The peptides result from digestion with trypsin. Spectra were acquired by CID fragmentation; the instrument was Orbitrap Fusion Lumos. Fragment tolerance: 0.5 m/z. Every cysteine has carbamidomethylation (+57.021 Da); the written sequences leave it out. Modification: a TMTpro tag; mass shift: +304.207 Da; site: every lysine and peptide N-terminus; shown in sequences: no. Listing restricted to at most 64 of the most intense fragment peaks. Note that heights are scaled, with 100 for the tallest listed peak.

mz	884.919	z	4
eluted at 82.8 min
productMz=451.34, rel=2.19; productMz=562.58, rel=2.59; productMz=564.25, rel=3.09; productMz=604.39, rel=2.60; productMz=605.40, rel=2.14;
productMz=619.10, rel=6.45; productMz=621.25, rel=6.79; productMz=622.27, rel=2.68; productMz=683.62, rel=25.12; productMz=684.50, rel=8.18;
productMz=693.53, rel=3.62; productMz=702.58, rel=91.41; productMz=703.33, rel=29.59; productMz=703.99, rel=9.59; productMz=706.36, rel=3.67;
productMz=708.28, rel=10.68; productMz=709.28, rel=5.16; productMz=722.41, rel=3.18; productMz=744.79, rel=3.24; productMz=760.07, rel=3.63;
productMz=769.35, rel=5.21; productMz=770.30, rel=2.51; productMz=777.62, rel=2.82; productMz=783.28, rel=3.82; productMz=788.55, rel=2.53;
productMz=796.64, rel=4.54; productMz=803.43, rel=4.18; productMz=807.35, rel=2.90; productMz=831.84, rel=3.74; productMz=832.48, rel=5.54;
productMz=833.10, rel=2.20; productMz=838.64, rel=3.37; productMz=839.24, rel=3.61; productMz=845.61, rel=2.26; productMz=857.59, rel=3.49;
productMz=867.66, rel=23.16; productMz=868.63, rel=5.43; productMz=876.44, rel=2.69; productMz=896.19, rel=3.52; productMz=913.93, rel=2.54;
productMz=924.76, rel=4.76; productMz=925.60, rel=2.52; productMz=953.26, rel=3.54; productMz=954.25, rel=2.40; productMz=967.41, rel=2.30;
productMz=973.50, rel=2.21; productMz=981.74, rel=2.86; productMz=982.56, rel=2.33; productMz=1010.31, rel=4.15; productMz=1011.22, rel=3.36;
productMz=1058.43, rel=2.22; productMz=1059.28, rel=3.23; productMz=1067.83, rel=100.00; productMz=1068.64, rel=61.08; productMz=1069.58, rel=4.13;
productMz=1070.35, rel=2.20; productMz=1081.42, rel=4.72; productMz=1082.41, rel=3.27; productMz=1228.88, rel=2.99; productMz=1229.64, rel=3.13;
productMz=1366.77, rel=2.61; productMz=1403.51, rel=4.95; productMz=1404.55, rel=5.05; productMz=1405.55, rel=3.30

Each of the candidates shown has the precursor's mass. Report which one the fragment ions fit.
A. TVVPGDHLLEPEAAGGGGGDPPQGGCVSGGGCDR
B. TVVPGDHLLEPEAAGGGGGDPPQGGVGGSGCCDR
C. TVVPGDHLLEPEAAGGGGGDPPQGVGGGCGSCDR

A, peptide TVVPGDHLLEPEAAGGGGGDPPQGGCVSGGGCDR. How many b and y ions does each candidate match? 27 for A, 25 for B and 25 for C.

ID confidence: confident
Ions assigned:
- y5, 564.25
- y6, 621.25
- y7, 708.28
- y8, 807.35
- y9, 967.41
- y11, 1081.42
- y14, 1403.51
- y14^2+, 702.58
- b3, 604.39
- b10^2+, 683.62
- b14^2+, 867.66
- b20^2+, 1067.83
- y6 13C, 622.27
- y7 13C, 709.28
- y11 13C, 1082.41
- y14 13C, 1404.55